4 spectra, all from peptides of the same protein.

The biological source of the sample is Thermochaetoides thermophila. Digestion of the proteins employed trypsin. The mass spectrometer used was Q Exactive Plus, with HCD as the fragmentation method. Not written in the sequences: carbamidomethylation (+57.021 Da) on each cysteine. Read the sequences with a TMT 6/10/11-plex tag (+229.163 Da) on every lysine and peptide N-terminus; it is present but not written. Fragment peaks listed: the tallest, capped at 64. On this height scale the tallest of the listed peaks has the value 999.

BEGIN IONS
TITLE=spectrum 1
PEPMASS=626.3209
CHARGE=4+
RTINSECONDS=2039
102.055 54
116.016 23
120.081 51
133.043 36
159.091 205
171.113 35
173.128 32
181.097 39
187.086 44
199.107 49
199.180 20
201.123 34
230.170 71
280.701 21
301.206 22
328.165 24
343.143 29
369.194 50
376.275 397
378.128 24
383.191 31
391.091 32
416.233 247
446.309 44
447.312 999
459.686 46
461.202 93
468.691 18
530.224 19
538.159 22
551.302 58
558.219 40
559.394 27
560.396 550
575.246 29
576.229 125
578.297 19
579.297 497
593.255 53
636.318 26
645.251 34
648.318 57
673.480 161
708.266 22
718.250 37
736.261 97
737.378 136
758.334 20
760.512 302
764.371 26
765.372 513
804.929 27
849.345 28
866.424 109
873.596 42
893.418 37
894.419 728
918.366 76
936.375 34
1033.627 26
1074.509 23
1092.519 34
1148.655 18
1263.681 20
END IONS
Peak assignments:
| m/z | ion |
|---|---|
| 447.31 | y2 |
| 894.42 | b5 |
| 560.40 | y3 |
| 765.37 | b4 |
| 579.30 | b3 |
| 376.28 | y1 |
| 760.51 | y5 |
| 416.23 | b2 |
| 159.09 | imm W |
| 673.48 | y4 |
| 737.38 | a4 |
| 576.23 | PTFDD internal |
| 866.42 | a5 |
| 736.26 | PTFDDC internal |
| 461.20 | PTFD internal |
| 230.17 | cleaved tag |
| 551.30 | a3 |
| 102.06 | imm E |
| 120.08 | imm F |
| 199.11 | PT internal |
| 873.60 | y6 |
| 181.10 | PT-H2O internal |
| 133.04 | imm C(cam) |
| 171.11 | PT-CO internal |
| 201.12 | IS internal |
| 1092.52 | b7 |
| 173.13 | IS-CO internal |
| 391.09 | DDC internal |
| 804.93 | y12++ |
| 1033.63 | y7 |
| 378.13 | FDD internal |
| 1074.51 | b7-H2O |
| 301.21 | b1 |
| 538.16 | FDDC internal |
| 280.70 | y3++ |
| 1263.68 | y9 |
| 1148.66 | y8 |
Putative peptide: ADYWEPTFDDCISLLAK, very strong, 99%

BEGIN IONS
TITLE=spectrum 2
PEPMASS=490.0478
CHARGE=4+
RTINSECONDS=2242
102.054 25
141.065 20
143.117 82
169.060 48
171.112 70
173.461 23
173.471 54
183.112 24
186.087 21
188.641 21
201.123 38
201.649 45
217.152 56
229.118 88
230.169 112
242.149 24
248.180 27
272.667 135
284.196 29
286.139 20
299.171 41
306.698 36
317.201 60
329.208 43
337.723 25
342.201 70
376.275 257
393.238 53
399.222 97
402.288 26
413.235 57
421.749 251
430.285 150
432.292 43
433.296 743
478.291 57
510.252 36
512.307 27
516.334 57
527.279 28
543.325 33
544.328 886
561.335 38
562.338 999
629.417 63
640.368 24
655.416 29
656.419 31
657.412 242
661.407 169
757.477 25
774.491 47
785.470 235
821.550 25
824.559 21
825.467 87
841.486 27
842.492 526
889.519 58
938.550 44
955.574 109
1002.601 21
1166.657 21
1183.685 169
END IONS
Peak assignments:
| m/z | ion |
|---|---|
| 562.34 | y3 |
| 544.33 | b3 |
| 433.30 | y2 |
| 842.49 | b6 |
| 376.28 | y1 |
| 657.41 | b4 |
| 785.47 | b5 |
| 1183.69 | b9 |
| 661.41 | y4 |
| 430.29 | b2 |
| 272.67 | y3-H2O++ |
| 230.17 | cleaved tag |
| 955.57 | b7 |
| 399.22 | GILD internal |
| 229.12 | LD internal |
| 825.47 | b6-NH3 |
| 143.12 | GI-CO internal |
| 342.20 | ILD internal |
| 171.11 | GI internal |
| 629.42 | a4 |
| 317.20 | b1 |
| 889.52 | y6 |
| 516.33 | a3 |
| 217.15 | y2++ |
| 774.49 | y5 |
| 938.55 | b7-NH3 |
| 299.17 | LQG internal |
| 201.12 | LD-CO internal |
| 284.20 | GIL internal |
| 402.29 | a2 |
| 102.05 | imm E |
| 757.48 | a5 |
| 242.15 | LQ internal |
| 1002.60 | y7 |
| 186.09 | QG internal |
| 188.64 | y1++ |
| 1166.66 | b9-NH3 |
| 286.14 | VEG internal |
Putative peptide: SINLQGILDLVEGK, very strong, 99%

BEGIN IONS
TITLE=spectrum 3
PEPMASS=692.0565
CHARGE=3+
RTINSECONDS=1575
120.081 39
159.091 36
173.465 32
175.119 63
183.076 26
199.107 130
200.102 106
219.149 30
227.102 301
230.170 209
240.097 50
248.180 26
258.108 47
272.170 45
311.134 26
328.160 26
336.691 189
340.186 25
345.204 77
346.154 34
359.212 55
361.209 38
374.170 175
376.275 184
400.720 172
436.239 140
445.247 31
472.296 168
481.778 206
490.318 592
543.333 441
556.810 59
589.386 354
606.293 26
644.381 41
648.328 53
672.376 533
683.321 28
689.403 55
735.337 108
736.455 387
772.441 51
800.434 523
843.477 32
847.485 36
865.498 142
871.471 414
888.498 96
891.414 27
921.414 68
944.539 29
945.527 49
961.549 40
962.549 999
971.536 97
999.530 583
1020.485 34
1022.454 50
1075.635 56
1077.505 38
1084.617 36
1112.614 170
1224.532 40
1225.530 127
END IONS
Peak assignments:
| m/z | ion |
|---|---|
| 962.55 | y6 |
| 490.32 | y2 |
| 999.53 | b7 |
| 672.38 | b4 |
| 800.43 | b5 |
| 543.33 | b3 |
| 871.47 | b6 |
| 736.46 | y4 |
| 589.39 | y3 |
| 227.10 | PE internal |
| 230.17 | cleaved tag |
| 481.78 | y6++ |
| 376.28 | y1 |
| 374.17 | PEF internal |
| 1112.61 | b8 |
| 472.30 | b2 |
| 865.50 | y5 |
| 199.11 | PE-CO internal |
| 200.10 | QA internal |
| 971.54 | a7 |
| 1075.64 | y7 |
| 359.21 | b1 |
| 772.44 | a5 |
| 240.10 | EQ-H2O internal |
| 945.53 | y6-NH3 |
| 258.11 | EQ internal |
| 644.38 | a4 |
| 120.08 | imm F |
| 1084.62 | a8 |
| 847.49 | y5-H2O |
| 843.48 | a6 |
| 944.54 | y6-H2O |
| 328.16 | QAQ internal |
| 340.19 | LPE internal |
Putative peptide: ELAEQAQLPEFVNK, very strong, 99%

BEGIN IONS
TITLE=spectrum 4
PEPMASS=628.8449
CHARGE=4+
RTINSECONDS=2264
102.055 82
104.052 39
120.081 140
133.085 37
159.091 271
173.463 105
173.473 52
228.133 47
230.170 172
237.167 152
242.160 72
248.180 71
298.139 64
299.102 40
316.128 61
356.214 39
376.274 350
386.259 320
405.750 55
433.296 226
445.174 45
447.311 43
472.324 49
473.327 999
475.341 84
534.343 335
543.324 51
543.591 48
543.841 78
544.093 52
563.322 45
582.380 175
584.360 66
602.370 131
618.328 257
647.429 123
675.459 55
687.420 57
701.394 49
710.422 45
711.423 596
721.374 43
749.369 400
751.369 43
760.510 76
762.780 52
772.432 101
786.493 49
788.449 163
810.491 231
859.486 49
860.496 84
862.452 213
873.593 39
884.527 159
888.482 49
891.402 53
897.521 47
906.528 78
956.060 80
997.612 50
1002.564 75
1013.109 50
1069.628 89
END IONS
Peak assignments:
| m/z | ion |
|---|---|
| 749.37 | b5 |
| 376.27 | y1 |
| 534.34 | y3 |
| 159.09 | imm W |
| 618.33 | b4 |
| 433.30 | y2 |
| 862.45 | b6 |
| 230.17 | cleaved tag |
| 120.08 | imm F |
| 647.43 | y4 |
| 102.06 | imm E |
| 760.51 | y5 |
| 298.14 | PEA internal |
| 445.17 | PEAM(ox) internal |
| 721.37 | a5 |
| 873.59 | y6 |
| 104.05 | imm M |
Putative peptide: TGTEMLPEAM(ox)FWLLLTGK, very strong, 98%
Likely co-fragmented peptide: GVPVEVVDTIKDTVINFAWEPK/5 at m/z 629.56, with b2 386.26, y2 473.33, b4 582.38, y3 602.37, b5 711.42, y4 788.45, b6 810.49, y5 859.49

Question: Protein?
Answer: Citrate synthase (CTHT_0010810, G0S0Q0, Chaetomium thermophilum).

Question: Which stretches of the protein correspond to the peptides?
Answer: TGTEMLPEAMFWLLLTGK (113-130), ELAEQAQLPEFVNK (143-156), ADYWEPTFDDCISLLAK (195-211), SINLQGILDLVEGK (460-473).

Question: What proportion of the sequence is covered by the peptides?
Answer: Out of 473 residues, 63; that is 13%.